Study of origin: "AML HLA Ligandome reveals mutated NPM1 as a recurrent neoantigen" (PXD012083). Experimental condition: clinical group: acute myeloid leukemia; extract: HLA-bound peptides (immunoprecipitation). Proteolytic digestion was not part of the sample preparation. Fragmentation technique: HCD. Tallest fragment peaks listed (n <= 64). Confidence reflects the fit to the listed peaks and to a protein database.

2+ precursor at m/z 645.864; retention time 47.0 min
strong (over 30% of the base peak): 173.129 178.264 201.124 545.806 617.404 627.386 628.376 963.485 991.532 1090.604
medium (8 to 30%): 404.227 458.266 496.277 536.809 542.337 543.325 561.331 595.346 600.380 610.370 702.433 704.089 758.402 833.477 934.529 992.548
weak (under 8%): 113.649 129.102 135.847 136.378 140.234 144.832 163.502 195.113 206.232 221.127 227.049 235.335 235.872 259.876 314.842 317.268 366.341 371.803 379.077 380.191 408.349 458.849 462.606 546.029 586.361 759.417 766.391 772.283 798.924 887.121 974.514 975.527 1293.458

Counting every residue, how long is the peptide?
Its length is 13 residues.

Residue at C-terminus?
Arginine (R)

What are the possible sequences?
TVVGTMGLKATGR, 99%

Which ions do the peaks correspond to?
[(404.227, "y4"), (702.433, "y7"), (833.477, "y8"), (934.529, "y9"), (991.532, "y10"), (496.277, "y10^2"), (1090.604, "y11"), (545.806, "y11^2"), (595.346, "y12^2"), (201.124, "b2"), (458.266, "b5"), (759.417, "b8"), (627.386, "y6-H2O"), (628.376, "y6-NH3"), (974.514, "y10-NH3"), (536.809, "y11-H2O^2"), (173.129, "a2")]

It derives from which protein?
NAD-dependent protein deacylase sirtuin-6 (SIRT6, Q8N6T7), residues 152 to 164.